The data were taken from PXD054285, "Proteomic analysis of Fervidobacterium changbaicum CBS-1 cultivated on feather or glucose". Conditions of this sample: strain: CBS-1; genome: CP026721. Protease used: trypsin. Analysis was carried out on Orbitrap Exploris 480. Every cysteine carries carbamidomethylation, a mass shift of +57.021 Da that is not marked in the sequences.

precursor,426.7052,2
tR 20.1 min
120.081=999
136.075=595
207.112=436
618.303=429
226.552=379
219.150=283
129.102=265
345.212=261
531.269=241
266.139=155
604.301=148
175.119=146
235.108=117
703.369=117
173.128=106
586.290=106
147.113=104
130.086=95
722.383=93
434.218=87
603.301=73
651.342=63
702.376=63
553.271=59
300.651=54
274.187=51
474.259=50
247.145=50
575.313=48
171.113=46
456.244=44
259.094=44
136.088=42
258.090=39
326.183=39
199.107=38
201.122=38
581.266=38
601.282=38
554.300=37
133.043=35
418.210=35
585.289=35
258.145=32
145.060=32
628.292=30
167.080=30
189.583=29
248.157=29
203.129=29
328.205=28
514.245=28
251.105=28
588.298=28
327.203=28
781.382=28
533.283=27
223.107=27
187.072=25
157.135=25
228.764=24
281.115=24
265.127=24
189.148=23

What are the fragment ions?
* 175.119 = y1
* 274.187 = y2
* 434.218 = y3
* 531.269 = y4
* 266.139 = y4(2+)
* 618.303 = y5
* 235.108 = b2
* 514.245 = y4-NH3
* 601.282 = y5-NH3
* 300.651 = y5-H2O(2+)
* 207.112 = a2
* 133.043 = immonium C(cam)
* 136.075 = immonium Y

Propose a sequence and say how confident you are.
1. AYSPCVR	very strong